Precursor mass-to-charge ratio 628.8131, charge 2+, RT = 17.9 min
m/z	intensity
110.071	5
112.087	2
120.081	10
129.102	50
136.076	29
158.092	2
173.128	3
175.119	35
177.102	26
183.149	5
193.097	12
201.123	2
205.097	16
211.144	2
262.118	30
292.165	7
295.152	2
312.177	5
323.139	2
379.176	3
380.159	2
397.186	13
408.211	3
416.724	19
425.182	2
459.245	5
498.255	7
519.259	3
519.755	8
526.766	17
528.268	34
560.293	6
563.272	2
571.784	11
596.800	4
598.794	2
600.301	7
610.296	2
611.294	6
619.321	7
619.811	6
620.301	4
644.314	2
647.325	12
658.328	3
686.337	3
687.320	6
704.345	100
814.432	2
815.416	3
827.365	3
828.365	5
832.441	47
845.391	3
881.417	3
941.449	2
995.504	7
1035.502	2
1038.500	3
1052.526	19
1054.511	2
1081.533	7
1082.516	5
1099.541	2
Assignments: 704.345 (y6); 832.441 (y7); 175.119 (y1); 262.118 (b3); 136.076 (Y immonium); 177.102 (a2); 1052.526 (y9); 416.724 (y7^2+); 526.766 (y9^2+); 205.097 (b2); 397.186 (a4); 647.325 (y5); 120.081 (F immonium); 995.504 (y8); 292.165 (internal YK); 600.301 (y10^2+); 498.255 (y8^2+); 619.811 (precursor-H2O^2+); 687.320 (y6-NH3); 560.293 (y4); 312.177 (y2); 110.071 (H immonium); 459.245 (y3); 620.301 (precursor-NH3^2+); 686.337 (y6-H2O); 815.416 (y7-NH3); 408.211 (y7-NH3^2+); 295.152 (y2-NH3); 112.087 (R-NH3 immonium); 610.296 (b6); 158.092 (y1-NH3); 814.432 (y7-H2O); 425.182 (b4); 1035.502 (y9-NH3)
Best match: GFGYKGSTFHR
Certainty: firm
Modifications: none
Chemical formula: C58H81N17O15
Mass error: +1.5 ppm
Cleavages seen: 10 of 10
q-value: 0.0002
Protein match: Peptidyl-prolyl cis-trans isomerase F, mitochondrial (PPIF, P30405)
Position in protein: 87-97
Organism: Homo sapiens
Order not fixed by the main ion series: none

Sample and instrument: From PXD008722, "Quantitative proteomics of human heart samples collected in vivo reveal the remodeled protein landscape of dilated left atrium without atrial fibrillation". The sample is from Homo sapiens. Sample conditions: material: right atrium biopsy; clinical group: mitral valve regurgitation; fraction: 11. For digestion, trypsin was used. Mass spectrometer: Q Exactive. Fragmentation method: HCD.